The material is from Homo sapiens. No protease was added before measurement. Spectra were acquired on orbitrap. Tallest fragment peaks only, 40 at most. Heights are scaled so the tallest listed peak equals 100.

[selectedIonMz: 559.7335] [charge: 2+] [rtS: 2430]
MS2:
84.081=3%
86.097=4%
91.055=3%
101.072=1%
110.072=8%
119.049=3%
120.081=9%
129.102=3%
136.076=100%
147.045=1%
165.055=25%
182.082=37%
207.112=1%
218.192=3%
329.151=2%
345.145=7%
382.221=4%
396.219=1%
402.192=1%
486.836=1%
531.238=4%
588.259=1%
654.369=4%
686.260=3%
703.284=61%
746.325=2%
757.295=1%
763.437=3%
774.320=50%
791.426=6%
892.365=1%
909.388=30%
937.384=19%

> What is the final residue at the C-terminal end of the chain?
Tyrosine, written Y.

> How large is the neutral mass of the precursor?
Take the m/z, subtract 1.00728, multiply what remains by 2, and you get 1117.452 Da.

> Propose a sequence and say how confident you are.
RMNEGDAYY
Confidence in the match: very high
Next best: none

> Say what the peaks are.
136.076 imm(Y); 182.082 y1; 345.145 y2; 402.192 b3; 531.238 b4; 588.259 b5; 686.260 b6-NH3; 703.284 b6; 746.325 a7; 757.295 b7-NH3; 774.320 b7; 909.388 a8; 937.384 b8

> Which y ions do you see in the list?
y1 and y2.